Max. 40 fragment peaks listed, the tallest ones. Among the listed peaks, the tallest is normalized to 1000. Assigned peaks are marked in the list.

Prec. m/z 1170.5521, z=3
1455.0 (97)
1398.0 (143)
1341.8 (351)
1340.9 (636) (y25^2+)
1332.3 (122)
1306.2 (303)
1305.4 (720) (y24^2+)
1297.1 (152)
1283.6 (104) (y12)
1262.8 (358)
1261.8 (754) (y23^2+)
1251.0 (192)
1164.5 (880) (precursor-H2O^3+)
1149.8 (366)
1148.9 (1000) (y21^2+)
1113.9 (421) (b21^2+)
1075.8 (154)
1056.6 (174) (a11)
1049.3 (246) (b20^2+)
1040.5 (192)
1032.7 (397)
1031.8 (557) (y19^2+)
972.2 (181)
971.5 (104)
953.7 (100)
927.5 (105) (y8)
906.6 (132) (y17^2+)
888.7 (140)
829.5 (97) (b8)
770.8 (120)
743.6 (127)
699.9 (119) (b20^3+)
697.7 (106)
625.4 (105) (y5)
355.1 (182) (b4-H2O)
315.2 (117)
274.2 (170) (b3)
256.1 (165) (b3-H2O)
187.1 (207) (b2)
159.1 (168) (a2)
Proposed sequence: SVSVQTNLASPEPHLHPSQSEDLGACAQFESSR at M+1, more likely than not; alternatively SVSVQTNLASPEPHLHPSQ(deam)SEDLGACAQFESSR, less likely
The 1 Da shift has two readings: isotope or deamidation.
Observed mass: 3508.634 Da (M+1 peak)

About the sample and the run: The sample is from Mus musculus. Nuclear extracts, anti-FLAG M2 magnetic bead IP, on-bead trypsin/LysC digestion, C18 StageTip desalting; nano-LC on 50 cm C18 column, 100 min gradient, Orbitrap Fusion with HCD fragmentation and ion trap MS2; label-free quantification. Experimental condition: strain: TX1072 female embryonic stem cell line or derived clone; material: embryonic stem cell nuclear extract; extract: anti-FLAG immunoprecipitation, on-bead digest. Digestion: trypsin. The mass spectrometer used was Orbitrap Fusion, with HCD as the fragmentation method. Expect fragment mass errors of up to 0.5 m/z.